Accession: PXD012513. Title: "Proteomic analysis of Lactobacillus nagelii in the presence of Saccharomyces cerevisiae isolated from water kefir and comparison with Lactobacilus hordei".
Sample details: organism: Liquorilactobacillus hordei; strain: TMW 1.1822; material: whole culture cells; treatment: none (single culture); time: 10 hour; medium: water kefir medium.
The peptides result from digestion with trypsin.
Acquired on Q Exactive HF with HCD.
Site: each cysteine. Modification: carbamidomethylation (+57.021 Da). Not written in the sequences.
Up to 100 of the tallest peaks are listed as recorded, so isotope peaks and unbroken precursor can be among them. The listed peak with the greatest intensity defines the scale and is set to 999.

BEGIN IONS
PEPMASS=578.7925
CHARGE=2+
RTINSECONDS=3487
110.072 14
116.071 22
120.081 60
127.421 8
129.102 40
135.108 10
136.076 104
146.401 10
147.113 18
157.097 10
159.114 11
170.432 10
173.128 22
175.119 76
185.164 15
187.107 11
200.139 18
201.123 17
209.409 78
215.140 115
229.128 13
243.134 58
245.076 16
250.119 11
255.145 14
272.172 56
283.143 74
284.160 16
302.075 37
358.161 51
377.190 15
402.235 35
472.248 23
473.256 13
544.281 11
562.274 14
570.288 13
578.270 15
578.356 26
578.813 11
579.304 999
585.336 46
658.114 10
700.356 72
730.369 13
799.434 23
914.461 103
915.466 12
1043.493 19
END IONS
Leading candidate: LEDVDIAEPR
Match probability: 0.90
Matched intensity: 28%; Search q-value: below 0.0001; From protein: Butanediol dehydrogenase (BSQ49_10255, A0A3Q8CAH8); Location: 14-23; Species: Liquorilactobacillus hordei; Measured neutral mass: 1155.570 Da; Order not shown by the fragments: A7-E8
Peak assignments: 175.119 y(1) | 215.140 a(2) | 243.134 b(2) | 245.076 ED internal | 255.145 y(2)-NH3 | 272.172 y(2) | 358.161 b(3) | 472.248 y(4) | 473.256 y(4) M+1 | 570.288 parent-NH3^2 | 585.336 y(5) | 700.356 y(6) | 799.434 y(7) | 914.461 y(8) | 915.466 y(8) M+1 | 1043.493 y(9)